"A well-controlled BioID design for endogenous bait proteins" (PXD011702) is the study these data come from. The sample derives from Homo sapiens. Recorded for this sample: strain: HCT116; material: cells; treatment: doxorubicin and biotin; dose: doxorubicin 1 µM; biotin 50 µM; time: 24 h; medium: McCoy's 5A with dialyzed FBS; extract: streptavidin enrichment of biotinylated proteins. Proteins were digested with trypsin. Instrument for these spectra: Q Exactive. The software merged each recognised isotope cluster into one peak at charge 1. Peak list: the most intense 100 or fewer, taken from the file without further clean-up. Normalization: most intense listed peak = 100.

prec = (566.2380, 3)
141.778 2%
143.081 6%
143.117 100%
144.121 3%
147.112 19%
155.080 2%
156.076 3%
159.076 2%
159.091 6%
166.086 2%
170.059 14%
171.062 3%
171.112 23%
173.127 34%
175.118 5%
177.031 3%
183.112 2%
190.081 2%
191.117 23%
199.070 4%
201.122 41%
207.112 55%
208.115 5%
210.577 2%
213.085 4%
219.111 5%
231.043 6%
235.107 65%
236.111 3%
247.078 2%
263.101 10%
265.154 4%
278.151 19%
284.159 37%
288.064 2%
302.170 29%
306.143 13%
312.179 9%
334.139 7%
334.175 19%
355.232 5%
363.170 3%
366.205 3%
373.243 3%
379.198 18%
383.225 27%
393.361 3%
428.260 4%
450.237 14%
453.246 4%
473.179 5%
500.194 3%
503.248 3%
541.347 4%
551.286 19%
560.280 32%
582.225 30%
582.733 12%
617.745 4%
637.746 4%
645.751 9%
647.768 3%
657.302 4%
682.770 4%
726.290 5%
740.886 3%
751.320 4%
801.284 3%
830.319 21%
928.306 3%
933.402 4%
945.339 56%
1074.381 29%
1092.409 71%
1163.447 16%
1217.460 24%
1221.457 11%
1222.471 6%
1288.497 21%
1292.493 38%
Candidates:
- GLYAAFDC[+305.0682]TATMK | 0.90
Modifications: glutathionylation on C8
Error: -1.2 ppm
Backbone bonds with an ion: 10 of 12
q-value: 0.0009
Protein match: Pyruvate carboxylase, mitochondrial (PC, P11498)
Measured neutral mass: 1695.692 Da
Order not fixed by the main ion series: G1-L2, D7-C8
Peaks accounted for: 143.117 = a2, 144.121 = a2 isotope, 147.112 = y1, 171.112 = b2, 278.151 = y2, 306.143 = internal YAA, 334.139 = internal AFD, 334.175 = b3, 379.198 = y3, 450.237 = y4, 551.286 = y5, 637.746 = y9-H2O++, 1074.381 = y7, 1221.457 = y8, 1292.493 = y9